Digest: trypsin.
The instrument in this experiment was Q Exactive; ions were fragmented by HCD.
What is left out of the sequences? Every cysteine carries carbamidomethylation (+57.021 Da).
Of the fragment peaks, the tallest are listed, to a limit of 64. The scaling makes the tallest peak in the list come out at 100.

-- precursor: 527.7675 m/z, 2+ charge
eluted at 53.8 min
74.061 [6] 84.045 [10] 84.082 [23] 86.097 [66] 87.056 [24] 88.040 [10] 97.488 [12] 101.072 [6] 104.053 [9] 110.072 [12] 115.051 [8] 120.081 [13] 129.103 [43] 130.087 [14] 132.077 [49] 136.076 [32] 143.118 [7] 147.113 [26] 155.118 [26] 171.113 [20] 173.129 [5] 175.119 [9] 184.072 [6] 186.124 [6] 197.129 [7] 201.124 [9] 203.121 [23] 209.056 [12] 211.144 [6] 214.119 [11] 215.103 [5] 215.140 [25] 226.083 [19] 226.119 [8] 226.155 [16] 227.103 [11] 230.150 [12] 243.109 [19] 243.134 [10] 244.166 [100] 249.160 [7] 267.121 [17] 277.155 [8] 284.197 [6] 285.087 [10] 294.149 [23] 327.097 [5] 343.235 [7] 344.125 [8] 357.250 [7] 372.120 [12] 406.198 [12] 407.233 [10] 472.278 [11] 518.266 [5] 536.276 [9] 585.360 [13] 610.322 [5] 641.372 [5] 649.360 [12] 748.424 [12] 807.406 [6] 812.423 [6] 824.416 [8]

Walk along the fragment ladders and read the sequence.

Precursor m/z 527.7675, charge 2+, neutral mass 1053.520 Da.

y ions read from the C-terminal end; the starting point is water plus a proton (19.018):
y1 147.113: +128.095 = K
y2 294.149: +147.036 = M(+15.99)
y3 407.233: +113.084 = L/I
y4 536.276: +129.043 = E
y5 649.360: +113.084 = L/I
y6 812.423: +163.063 = Y
Last y ion to whole peptide (MH+): 242.10 = a gap that may be N + Q (this step gives no order)

Reading, N- to C-terminus: [242.10 Da]YLELM(+15.99)K (unresolved stretches are given as masses). L = Leu or Ile.

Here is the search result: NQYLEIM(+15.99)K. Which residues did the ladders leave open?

Gap 242.10 -> NQ (242.102)
Total: 1053.516 Da calculated, 1053.520 Da from the precursor.

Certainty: almost certain, 99%
Interpreted peaks: 84.045 is imm E-H2O | 84.082 is imm K-NH3 | 86.097 is imm L/I | 87.056 is a1 | 101.072 is imm Q | 104.053 is imm M | 129.103 is y1-H2O | 130.087 is y1-NH3 | 136.076 is imm Y | 147.113 is y1 | 226.083 is b2-NH3 | 230.150 is y2-CH4SO | 243.109 is b2 | 294.149 is y2 | 343.235 is y3-CH4SO | 406.198 is int. YLE | 407.233 is y3 | 472.278 is y4-CH4SO | 518.266 is y4-H2O | 536.276 is y4 | 585.360 is y5-CH4SO | 649.360 is y5 | 748.424 is y6-CH4SO | 812.423 is y6